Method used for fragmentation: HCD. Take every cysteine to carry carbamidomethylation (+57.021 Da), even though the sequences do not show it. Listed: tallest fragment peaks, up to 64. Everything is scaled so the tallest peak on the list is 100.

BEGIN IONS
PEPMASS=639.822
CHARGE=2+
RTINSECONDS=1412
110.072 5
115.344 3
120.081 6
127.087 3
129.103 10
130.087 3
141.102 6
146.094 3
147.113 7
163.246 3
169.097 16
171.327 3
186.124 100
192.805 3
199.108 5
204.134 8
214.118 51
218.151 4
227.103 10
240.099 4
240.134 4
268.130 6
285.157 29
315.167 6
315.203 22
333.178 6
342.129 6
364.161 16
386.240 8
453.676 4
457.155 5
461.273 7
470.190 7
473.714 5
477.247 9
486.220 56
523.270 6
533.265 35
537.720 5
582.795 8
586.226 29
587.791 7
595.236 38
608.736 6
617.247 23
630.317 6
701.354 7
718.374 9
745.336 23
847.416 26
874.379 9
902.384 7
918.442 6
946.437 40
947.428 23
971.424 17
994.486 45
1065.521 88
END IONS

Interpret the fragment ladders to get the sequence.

The neutral mass calculated from the precursor m/z 639.822 and charge 2+ is 1277.629 Da.

Reading from the C-terminal end, the y series starts at water plus a proton (19.018):
y1 147.113: +128.095 = K
y2 204.134: +57.021 = G
y3 333.178: +129.044 = E
y4 461.273: +128.095 = K
y6 718.374: +257.101 = possibly A + W, or C(+57.02) + P, or E + Q
y7 847.416: +129.042 = E
y8 994.486: +147.070 = F
y9 1065.521: +71.035 = A
Interval from the last y ion to the full peptide (MH+): 213.12 = possibly G + R, or N + V

b series from the N-terminal end, starting value H+ (1.007):
b2 214.118: +213.111 = possibly G + R, or N + V
b3 285.157: +71.039 = A

These steps get as far as [gap 213.111]AFE[gap 257.101]KEGK, leaving the gaps open.

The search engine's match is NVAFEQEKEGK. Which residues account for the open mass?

- NV: calculated 213.111, observed 213.111
- QE: calculated 257.101, observed 257.101
The peptide's calculated mass is 1277.625 Da.

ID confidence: high
Fragment ions: 147.113 y1, 204.134 y2, 333.178 y3, 461.273 y4, 718.374 y6, 847.416 y7, 994.486 y8, 1065.521 y9, 533.265 y9^2, 582.795 y10^2, 214.118 b2, 285.157 b3, 129.103 y1-H2O, 130.087 y1-NH3, 315.167 y3-H2O, 701.354 y6-NH3, 268.130 b3-NH3, 186.124 a2, 120.081 F immonium